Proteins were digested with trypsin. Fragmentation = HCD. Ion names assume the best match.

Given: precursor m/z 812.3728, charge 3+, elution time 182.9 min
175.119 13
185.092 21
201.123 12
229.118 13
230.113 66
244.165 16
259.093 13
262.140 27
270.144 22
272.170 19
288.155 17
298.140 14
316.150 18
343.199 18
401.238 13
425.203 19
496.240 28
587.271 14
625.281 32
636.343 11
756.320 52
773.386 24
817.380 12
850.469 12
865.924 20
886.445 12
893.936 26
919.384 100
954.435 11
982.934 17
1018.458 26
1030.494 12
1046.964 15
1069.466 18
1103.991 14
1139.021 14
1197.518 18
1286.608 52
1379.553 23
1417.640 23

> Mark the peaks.
m/z 262.14: y(2)
m/z 425.20: y(3)
m/z 496.24: y(4)
m/z 625.28: y(5)
m/z 756.32: y(6)
m/z 919.38: y(7)
m/z 1018.46: y(8)
m/z 1379.55: y(11)
m/z 1046.96: y(17) 2+
m/z 1139.02: y(19) 2+
m/z 230.11: b(3)
m/z 343.20: b(4)
m/z 1286.61: b(12)
m/z 1417.64: b(13)
m/z 201.12: int EV-CO
m/z 229.12: int EV
m/z 259.09: int EE

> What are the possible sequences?
SAALEEVLDKDDMVYMEAYDK
Assignment confidence: secure, 99%

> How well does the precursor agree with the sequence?
Calc. m/z 812.3713, error +1.9 ppm.